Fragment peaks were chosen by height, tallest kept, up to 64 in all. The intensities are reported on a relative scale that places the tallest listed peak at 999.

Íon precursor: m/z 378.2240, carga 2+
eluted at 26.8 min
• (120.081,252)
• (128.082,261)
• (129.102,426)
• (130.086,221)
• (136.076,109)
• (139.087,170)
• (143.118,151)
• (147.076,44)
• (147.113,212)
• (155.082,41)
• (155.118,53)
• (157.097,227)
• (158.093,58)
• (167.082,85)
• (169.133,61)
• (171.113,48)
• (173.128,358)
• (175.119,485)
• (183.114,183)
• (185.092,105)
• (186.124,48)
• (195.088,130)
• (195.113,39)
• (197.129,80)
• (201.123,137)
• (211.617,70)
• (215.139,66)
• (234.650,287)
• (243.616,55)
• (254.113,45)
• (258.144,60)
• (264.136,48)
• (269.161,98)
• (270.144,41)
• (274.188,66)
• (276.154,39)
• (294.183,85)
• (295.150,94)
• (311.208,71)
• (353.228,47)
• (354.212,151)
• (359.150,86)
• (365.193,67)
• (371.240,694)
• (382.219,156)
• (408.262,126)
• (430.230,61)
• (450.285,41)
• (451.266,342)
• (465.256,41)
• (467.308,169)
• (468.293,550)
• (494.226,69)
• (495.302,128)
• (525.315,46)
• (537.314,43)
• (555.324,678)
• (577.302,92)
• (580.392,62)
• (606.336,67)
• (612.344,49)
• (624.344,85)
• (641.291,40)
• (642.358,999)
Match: ISSPPVR
Estimated probability: 99%
Chemical formula: C33H58N10O10
Monoisotopic mass: 754.4337 Da
Precursor error: -0.4 ppm
Explained intensity: 60%
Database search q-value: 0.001
From protein: Amidophosphoribosyltransferase (purF, Q73JL1)
Protein positions: 403-409
Organism: Treponema denticola
Residues the ladder does not order: none
Matched peaks: int SP-CO (157.097), y1-NH3 (158.093), int SP-H2O (167.082), int PV-CO (169.133), a2 (173.128), y1 (175.119), b2-H2O (183.114), int SP (185.092), int PP (195.113), int PV (197.129), b2 (201.123), y4^2 (234.650), y5-H2O^2 (269.161), b3-H2O (270.144), y2 (274.188), int PPV (294.183), y3-H2O (353.228), y3-NH3 (354.212), y3 (371.240), y4-H2O (450.285), y4-NH3 (451.266), y4 (468.293), y5-H2O (537.314), y5 (555.324), y6-H2O (624.344), y6 (642.358)

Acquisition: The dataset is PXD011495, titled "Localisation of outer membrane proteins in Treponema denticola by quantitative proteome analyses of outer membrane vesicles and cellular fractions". This sample is of Treponema denticola ATCC 35405 origin. Sample details: strain: ATCC 35405. Digest: trypsin. Acquisition instrument: Q Exactive.